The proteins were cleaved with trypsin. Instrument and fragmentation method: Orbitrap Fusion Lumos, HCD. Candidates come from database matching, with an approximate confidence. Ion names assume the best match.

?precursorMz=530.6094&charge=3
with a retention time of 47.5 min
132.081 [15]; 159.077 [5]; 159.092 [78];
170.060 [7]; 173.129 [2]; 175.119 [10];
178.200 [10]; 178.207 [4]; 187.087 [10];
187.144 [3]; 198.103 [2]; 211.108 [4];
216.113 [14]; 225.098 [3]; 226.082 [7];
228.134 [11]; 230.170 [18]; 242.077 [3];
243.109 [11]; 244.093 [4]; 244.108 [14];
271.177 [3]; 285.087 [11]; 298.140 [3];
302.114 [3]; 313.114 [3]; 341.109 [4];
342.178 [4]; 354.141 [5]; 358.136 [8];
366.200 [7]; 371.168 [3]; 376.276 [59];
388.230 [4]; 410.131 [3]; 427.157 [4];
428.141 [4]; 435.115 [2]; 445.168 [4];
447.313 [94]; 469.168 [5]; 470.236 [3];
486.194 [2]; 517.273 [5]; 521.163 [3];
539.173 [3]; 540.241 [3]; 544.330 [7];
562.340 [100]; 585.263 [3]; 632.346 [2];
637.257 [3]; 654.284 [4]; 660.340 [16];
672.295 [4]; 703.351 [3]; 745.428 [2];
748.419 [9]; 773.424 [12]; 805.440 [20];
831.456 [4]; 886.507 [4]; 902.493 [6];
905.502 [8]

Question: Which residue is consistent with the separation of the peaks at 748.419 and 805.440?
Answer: Delta = 57.021; match: glycine (G) (residue mass 57.021).

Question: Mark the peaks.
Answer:
W immonium 159.092
b2-NH3 211.108
internal GW-CO 216.113
b2 228.134
whole tag 230.170
internal QN 243.109
internal QD 244.093
internal GW 244.108
internal WD 302.114
b3 342.178
internal NQD 358.136
y4-NH3²⁺ 366.200
internal QNQ 371.168
y1 376.276
internal NQDS 445.168
y2 447.313
b4 470.236
internal QNQD 486.194
y3-H2O 544.330
y3 562.340
b5 585.263
b6-H2O 654.284
b6 672.295
y4 748.419
y5 805.440

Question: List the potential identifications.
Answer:
1. VQNQDSLGWDAK[+229.1629] 99%

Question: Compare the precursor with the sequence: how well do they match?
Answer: Error in ppm: +1.0 (calculated m/z 530.6089).

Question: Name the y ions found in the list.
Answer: y1, y2, y3, y4 and y5.